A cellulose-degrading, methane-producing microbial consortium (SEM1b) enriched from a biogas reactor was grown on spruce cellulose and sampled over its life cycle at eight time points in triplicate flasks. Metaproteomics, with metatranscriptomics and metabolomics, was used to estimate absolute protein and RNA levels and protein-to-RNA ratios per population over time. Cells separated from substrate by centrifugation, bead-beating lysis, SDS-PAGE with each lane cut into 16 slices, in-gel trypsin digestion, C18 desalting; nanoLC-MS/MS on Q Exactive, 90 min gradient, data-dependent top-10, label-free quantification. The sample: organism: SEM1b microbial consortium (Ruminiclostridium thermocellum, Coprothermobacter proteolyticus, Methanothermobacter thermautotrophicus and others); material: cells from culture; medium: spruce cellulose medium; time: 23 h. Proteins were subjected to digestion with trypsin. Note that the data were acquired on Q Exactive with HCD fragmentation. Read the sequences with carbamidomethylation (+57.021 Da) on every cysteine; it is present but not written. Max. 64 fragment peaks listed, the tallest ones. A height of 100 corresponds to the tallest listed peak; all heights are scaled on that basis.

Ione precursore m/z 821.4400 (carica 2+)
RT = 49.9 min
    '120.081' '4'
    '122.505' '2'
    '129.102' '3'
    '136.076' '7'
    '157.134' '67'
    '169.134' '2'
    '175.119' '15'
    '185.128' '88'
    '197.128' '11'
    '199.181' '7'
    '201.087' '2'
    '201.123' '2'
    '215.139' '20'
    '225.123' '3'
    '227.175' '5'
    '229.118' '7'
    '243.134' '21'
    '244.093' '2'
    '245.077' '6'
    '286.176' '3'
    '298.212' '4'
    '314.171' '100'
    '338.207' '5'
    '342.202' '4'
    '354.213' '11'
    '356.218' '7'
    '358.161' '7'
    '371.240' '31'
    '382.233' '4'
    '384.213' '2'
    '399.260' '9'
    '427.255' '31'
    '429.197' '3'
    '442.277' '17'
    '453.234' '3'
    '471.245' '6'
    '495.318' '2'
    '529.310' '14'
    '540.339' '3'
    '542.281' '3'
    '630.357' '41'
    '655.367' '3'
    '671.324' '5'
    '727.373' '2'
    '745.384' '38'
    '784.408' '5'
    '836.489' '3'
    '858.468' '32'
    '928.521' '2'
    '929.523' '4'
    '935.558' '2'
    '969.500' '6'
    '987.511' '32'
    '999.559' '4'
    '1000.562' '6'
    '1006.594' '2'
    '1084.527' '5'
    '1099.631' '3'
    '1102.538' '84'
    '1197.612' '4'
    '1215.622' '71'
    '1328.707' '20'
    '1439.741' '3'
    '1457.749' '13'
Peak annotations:
175.119	y1
371.240	y3
442.277	y4
529.310	y5
630.357	y6
745.384	y7
858.468	y8
987.511	y9
1102.538	y10
1215.622	y11
1328.707	y12
1457.749	y13
185.128	b2
314.171	b3
427.255	b4
540.339	b5
655.367	b6
784.408	b7
354.213	y3-NH3
727.373	y7-H2O
969.500	y9-H2O
1084.527	y10-H2O
1197.612	y11-H2O
1439.741	y13-H2O
157.134	a2
286.176	a3
399.260	a4
169.134	int PV-CO
197.128	int PV
199.181	int IL-CO
201.123	int LD-CO
215.139	int IE-CO
225.123	int IE-H2O
227.175	int IL
229.118	int LD
243.134	int IE
245.077	int DE
338.207	int IEI-H2O
342.202	int ILD
356.218	int IEI
358.161	int LDE
471.245	int EILD
First choice: AIEILDELDTSAPVR - near certain
Modifications: none
Molecular formula: C71H120N18O26
Theoretical neutral mass: 1640.8621 Da
Cleavages seen: 12 of 14
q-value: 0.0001
From protein: Coenzyme F420 hydrogenase subunit alpha (frhA, P19496)
Location: 294-308
Residues the ladder does not order: A1-I2, P13-V14